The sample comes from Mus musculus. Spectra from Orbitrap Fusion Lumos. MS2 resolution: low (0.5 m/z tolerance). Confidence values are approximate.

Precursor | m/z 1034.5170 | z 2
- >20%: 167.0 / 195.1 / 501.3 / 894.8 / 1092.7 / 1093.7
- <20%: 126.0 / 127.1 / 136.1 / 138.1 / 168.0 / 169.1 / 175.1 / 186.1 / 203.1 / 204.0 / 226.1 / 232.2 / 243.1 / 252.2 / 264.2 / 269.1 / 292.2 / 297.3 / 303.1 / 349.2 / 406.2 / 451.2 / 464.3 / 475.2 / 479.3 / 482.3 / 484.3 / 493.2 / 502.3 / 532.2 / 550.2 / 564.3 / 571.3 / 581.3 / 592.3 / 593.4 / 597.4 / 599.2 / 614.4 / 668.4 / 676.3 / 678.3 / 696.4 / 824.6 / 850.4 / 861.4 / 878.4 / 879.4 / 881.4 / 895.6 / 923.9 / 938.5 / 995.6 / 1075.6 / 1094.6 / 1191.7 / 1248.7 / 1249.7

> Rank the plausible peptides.
LS(+79.97)PPGGSGSGVPGGGPLLPTAGR (98%)

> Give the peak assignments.
- 175.1: y1
- 232.2: y2
- 303.1: y3
- 475.2: b4
- 484.3: y5-NH3
- 501.3: y5
- 502.3: y5 M+1
- 532.2: b5
- 571.3: b6-H2O
- 597.4: y6-NH3
- 614.4: y6
- 668.4: y15++
- 676.3: b7
- 824.6: y8
- 878.4: b11-H3PO4
- 879.4: b11-H3PO4 M+1
- 881.4: y9
- 894.8: y21++
- 938.5: y10
- 995.6: y11
- 1075.6: y12-NH3
- 1092.7: y12
- 1093.7: y12 M+1
- 1191.7: y13
- 1248.7: y14
- 1249.7: y14 M+1